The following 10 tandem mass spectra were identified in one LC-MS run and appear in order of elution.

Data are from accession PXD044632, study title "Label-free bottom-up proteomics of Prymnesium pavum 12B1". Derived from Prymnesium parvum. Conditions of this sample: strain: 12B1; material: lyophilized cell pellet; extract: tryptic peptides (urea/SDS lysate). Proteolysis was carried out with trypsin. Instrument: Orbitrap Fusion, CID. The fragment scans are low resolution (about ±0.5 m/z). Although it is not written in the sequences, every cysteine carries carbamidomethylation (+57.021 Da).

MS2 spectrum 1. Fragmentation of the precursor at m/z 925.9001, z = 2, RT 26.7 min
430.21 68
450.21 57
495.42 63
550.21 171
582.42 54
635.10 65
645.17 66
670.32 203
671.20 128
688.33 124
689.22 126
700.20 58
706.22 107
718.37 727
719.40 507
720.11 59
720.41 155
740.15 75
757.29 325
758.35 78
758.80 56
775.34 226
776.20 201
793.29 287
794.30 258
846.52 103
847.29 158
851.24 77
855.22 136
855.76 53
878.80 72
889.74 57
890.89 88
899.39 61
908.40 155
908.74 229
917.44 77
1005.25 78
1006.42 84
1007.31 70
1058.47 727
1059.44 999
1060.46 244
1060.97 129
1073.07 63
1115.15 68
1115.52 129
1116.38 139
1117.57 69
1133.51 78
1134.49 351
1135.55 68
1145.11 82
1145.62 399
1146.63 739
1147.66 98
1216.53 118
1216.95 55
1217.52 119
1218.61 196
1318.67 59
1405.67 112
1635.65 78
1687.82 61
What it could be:
- AACGSSTASPDGAPATCAAK [probable]
Protein: Uncharacterized protein (AB1Y20_019832, A0AB34JW83)
Interpreted peaks: 550.21 y5+ | 718.37 y7+ | 846.52 y9+ | 1058.47 y11+ | 1145.62 y12+ | 1216.53 y13+ | 635.10 b7+ | 706.22 b8+ | 793.29 b9+ | 1005.25 b11+ | 1133.51 b13+ | 688.33 b8-H2O+ | 689.22 b8-NH3+ | 1115.52 b13-H2O+ | 775.34 b9-H2O+ or y17++

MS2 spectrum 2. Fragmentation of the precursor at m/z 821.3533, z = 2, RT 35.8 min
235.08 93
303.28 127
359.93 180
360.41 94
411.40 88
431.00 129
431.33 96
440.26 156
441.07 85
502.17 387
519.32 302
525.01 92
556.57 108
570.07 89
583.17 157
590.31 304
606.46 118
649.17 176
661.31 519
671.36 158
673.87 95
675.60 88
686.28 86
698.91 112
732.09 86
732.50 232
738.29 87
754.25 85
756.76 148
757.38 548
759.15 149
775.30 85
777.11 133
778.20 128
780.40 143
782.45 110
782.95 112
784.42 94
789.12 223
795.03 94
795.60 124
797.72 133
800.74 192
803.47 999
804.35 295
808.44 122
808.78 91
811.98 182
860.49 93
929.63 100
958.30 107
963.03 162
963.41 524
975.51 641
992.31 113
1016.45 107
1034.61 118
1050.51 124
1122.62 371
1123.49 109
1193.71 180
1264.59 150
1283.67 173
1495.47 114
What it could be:
- ETM[Oxidation]AAM[Oxidation]DQAAASDAVK [confident]
Protein: 3-hydroxyisobutyryl-CoA hydrolase (AB1Y20_010659, A0AB34ITF9)
Interpreted peaks: 519.32 y5+ | 590.31 y6+ | 661.31 y7+ | 732.50 y8+ | 860.49 y9+ | 975.51 y10+ | 1122.62 y11+ | 1193.71 y12+ | 1264.59 y13+ | 782.45 b7+ | 1495.47 b15+ | 502.17 b5-H2O+ | 649.17 b6-H2O+ | 963.41 b9-H2O+ | 754.25 a7+ | 431.00 y9++ or b4-H2O+

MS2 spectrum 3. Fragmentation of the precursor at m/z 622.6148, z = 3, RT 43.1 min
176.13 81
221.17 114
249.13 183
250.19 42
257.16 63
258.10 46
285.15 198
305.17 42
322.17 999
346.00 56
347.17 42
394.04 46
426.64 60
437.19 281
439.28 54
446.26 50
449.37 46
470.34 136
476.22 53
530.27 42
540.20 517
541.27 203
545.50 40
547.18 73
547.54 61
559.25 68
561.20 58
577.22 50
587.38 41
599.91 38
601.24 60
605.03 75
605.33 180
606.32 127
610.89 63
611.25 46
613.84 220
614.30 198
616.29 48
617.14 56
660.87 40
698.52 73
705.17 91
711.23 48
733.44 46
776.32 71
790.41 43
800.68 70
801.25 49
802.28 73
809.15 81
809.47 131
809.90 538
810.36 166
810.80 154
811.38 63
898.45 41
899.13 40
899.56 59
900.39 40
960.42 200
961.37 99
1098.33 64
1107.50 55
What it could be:
- FTPNGHTYASGGDDGTIR [probable]
Protein: Serine-threonine kinase receptor-associated protein (AB1Y20_019394, A0AB34JUW2)
Interpreted peaks: 446.26 y4+ | 561.20 y5+ | 733.44 y7+ | 790.41 y8+ | 439.28 y9++ | 809.47 y16++ | 540.20 y16+++ | 249.13 b2+ | 221.17 a2+

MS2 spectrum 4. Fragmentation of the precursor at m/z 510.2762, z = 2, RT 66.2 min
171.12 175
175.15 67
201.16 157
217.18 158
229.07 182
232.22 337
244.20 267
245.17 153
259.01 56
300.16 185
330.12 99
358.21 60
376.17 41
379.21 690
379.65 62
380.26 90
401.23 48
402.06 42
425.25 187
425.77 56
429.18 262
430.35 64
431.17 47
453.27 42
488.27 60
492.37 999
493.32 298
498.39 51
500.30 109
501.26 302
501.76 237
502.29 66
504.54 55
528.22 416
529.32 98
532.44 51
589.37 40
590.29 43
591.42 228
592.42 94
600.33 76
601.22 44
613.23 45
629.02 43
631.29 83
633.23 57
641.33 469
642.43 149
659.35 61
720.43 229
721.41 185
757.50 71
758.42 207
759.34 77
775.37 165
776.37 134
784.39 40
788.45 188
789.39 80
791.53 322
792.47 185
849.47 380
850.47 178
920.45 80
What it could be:
- VAEEVIFGR [confident]
Protein: AAA+ ATPase domain-containing protein (AB1Y20_015861, A0AB34K1E8)
Interpreted peaks: 175.15 y1+ | 232.22 y2+ | 379.21 y3+ | 492.37 y4+ | 591.42 y5+ | 720.43 y6+ | 849.47 y7+ | 425.25 y7++ | 920.45 y8+ | 171.12 b2+ | 300.16 b3+ | 429.18 b4+ | 528.22 b5+ | 641.33 b6+ | 788.45 b7+ | 401.23 a4+ | 500.30 a5+ | 501.26 prec-H2O++ | 430.35 b4+ 13C | 493.32 y4+ 13C | 529.32 b5+ 13C | 592.42 y5+ 13C | 642.43 b6+ 13C | 789.39 b7+ 13C | 850.47 y7+ 13C

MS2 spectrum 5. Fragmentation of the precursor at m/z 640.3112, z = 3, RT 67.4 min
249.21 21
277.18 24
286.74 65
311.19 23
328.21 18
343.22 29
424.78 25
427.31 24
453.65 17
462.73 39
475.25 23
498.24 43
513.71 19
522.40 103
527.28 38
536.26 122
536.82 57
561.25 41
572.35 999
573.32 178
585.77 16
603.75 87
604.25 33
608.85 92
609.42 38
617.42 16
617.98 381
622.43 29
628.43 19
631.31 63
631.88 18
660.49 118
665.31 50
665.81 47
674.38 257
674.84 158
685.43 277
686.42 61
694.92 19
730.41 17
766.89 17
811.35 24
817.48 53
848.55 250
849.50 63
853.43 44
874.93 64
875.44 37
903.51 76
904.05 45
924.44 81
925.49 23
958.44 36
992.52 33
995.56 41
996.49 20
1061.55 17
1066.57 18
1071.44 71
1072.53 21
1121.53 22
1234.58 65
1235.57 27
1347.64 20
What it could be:
- IGDTSNHGAAFYLPEQAK [confident]
Protein: GH16 domain-containing protein (AB1Y20_021127, A0AB34JIR1)
Interpreted peaks: 475.25 y4+ | 572.35 y5+ | 286.74 y5++ | 685.43 y6+ | 343.22 y6++ | 848.55 y7+ | 424.78 y7++ | 995.56 y8+ | 1066.57 y9+ | 817.48 y15++ | 874.93 y16++ | 903.51 y17++ | 853.43 b9+ | 427.31 b9++ | 924.44 b10+ | 462.73 b10++ | 1071.44 b11+ | 536.26 b11++ | 1234.58 b12+ | 617.98 b12++ | 1347.64 b13+ | 674.38 b13++ | 527.28 b11-H2O++ | 608.85 b12-H2O++ | 665.31 b13-H2O++ | 573.32 y5+ 13C | 686.42 y6+ 13C | 849.50 y7+ 13C | 925.49 b10+ 13C | 996.49 y8+ 13C | 1072.53 b11+ 13C | 1235.57 b12+ 13C

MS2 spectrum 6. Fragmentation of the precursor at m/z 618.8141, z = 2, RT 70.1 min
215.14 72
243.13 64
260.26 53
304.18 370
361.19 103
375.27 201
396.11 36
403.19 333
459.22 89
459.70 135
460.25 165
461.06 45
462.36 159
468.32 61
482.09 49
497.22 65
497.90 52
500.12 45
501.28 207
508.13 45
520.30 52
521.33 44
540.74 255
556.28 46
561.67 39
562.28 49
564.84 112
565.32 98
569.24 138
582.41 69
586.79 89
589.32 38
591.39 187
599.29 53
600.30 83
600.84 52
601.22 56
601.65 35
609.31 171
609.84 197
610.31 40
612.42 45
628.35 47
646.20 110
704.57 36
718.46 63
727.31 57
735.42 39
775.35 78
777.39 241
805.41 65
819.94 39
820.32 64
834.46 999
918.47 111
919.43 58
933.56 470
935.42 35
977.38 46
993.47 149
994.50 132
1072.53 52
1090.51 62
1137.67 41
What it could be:
- VGM[Oxidation]VGWETTLK [confident]
Protein: Acetyl-CoA carboxylase (AB1Y20_014521, A0AB34IBJ9)
Interpreted peaks: 260.26 y2+ | 361.19 y3+ | 462.36 y4+ | 591.39 y5+ | 777.39 y6+ | 834.46 y7+ | 933.56 y8+ | 540.74 y9++ | 1137.67 y10+ | 569.24 y10++ | 304.18 b3+ | 403.19 b4+ | 460.25 b5+ | 646.20 b6+ | 775.35 b7+ | 977.38 b9+ | 1090.51 b10+ | 243.13 y2-NH3+ | 628.35 b6-H2O+ | 1072.53 b10-H2O+ | 375.27 a4+ | 609.84 prec-H2O++ | 461.06 b5+ 13C

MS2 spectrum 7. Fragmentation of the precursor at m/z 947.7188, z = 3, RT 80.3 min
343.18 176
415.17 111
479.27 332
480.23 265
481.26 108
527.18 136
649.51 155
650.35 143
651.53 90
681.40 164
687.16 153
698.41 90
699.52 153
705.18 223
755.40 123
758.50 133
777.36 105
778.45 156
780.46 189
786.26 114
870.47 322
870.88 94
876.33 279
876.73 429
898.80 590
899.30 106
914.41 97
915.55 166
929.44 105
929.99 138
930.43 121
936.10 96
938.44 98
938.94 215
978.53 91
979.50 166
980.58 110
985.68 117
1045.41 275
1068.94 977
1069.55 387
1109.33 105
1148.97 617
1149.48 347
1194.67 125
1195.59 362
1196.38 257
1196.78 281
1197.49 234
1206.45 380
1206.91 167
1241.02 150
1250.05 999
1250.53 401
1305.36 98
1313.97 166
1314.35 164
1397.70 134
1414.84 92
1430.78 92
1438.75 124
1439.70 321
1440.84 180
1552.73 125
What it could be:
- DVQSDCPGWTADGECYKNPGFM[Oxidation]YK [probable]
Protein: ShKT domain-containing protein (AB1Y20_021175, A0AB34JKS4)
Interpreted peaks: 758.50 y6+ | 755.40 y12++ | 898.80 y15++ | 1068.94 y18++ | 1148.97 y19++ | 1206.45 y20++ | 1250.05 y21++ | 1313.97 y22++ | 876.73 y22+++ | 343.18 b3+ | 705.18 b6+ | 1045.41 b9+ | 985.68 b17++ | 527.18 b5-H2O+ | 687.16 b6-H2O+

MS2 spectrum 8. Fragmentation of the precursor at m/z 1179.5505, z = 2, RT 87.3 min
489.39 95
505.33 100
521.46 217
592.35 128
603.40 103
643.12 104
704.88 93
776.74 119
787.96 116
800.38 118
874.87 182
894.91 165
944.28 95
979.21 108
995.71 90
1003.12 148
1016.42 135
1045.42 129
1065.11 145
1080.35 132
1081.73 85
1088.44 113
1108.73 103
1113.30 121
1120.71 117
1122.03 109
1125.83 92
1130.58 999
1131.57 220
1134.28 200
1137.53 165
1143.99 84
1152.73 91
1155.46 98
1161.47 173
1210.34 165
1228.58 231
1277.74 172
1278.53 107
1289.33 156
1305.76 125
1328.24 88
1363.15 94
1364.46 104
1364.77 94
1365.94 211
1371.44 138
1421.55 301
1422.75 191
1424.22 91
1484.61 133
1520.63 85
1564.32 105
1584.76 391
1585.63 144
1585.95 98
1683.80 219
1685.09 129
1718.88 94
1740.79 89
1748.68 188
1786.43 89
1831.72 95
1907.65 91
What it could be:
- AGCSLSVVYGSM[Oxidation]PQEALASATSR [confident]
Protein: coproporphyrinogen oxidase (AB1Y20_003871, A0AB34J8I0)
Interpreted peaks: 592.35 y6+ | 1130.58 y11+ | 1277.74 y12+ | 1364.77 y13+ | 1421.55 y14+ | 1584.76 y15+ | 1683.80 y16+ | 1143.99 y22++ | 1228.58 b12+ | 1131.57 y11+ 13C | 1585.63 y15+ 13C

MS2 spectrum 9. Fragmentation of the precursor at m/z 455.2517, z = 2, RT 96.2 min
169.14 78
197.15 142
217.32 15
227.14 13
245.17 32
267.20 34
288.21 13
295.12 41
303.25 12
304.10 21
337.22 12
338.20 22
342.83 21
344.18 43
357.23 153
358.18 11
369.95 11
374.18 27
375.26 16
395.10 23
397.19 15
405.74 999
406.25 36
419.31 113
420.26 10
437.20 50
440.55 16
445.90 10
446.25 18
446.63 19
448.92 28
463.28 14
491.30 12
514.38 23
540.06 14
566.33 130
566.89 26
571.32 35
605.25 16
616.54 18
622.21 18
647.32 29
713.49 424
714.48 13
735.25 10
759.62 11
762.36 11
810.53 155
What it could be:
- VPFFMLR [confident]
Protein: adenine phosphoribosyltransferase (AB1Y20_000672, A0AB34K9S2)
Interpreted peaks: 419.31 y3+ | 566.33 y4+ | 713.49 y5+ | 357.23 y5++ | 810.53 y6+ | 405.74 y6++ | 197.15 b2+ | 344.18 b3+ | 169.14 a2+ | 420.26 y3+ 13C | 714.48 y5+ 13C

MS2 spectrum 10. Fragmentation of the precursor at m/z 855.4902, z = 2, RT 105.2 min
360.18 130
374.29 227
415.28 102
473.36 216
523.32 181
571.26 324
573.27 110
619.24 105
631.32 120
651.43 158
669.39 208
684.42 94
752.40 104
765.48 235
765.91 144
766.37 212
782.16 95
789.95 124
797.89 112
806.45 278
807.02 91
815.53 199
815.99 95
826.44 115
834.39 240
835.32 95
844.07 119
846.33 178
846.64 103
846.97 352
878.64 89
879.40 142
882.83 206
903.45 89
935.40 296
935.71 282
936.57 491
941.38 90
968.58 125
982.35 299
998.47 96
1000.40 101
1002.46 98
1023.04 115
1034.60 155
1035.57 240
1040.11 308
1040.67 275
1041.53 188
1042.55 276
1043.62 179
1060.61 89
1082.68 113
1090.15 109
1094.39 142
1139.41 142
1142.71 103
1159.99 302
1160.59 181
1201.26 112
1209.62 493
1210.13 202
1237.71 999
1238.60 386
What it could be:
- LFLVPSAAVQLPETPK [probable]
Protein: Uncharacterized protein (AB1Y20_019832, A0AB34JW83)
Interpreted peaks: 571.26 y5+ | 684.42 y6+ | 1237.71 y12+ | 374.29 b3+ | 473.36 b4+ | 1035.57 y10-H2O+ | 846.97 prec-H2O++ | 1238.60 y12+ 13C